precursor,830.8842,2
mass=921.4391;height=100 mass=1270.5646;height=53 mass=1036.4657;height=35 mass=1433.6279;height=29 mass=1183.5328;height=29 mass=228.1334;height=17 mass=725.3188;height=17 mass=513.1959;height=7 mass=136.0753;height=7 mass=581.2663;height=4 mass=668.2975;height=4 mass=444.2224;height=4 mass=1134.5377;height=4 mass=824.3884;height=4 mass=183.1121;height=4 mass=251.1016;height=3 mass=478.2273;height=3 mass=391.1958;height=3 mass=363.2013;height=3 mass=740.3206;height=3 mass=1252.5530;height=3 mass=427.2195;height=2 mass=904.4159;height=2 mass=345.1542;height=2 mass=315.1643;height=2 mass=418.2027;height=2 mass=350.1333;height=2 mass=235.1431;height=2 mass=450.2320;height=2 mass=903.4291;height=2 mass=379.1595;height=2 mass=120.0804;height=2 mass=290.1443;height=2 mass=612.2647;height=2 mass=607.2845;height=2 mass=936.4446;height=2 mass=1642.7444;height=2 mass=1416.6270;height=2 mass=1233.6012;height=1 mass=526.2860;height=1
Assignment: GAVYSFDPVGSYQRD (0.99)
Molecular formula: C74H105N19O25
Theoretical neutral mass: 1659.7529 Da
Intensity explained: 93%
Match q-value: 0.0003
Protein match: Proteasome subunit beta type-1 (PSMB1, Q2TBX6)
Peak identities:
- imm(F), 120.0804
- imm(Y), 136.0753
- b3, 228.1334
- internal YS, 251.1016
- y2, 290.1443
- internal SFD, 350.1333
- a4, 363.2013
- internal SYQ, 379.1595
- b4, 391.1958
- y3, 418.2027
- a5, 450.2320
- b5, 478.2273
- internal YSFD, 513.1959
- y4, 581.2663
- b6-H2O, 607.2845
- y5, 668.2975
- y6, 725.3188
- b7, 740.3206
- y7, 824.3884
- y8-H2O, 903.4291
- y8-NH3, 904.4159
- y8, 921.4391
- b9, 936.4446
- y9, 1036.4657
- y10, 1183.5328
- y11-H2O, 1252.5530
- y11, 1270.5646
- y12, 1433.6279

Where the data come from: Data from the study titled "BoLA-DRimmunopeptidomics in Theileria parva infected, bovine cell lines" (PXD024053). Sample from Bos taurus. The peptides were analyzed without enzymatic digestion.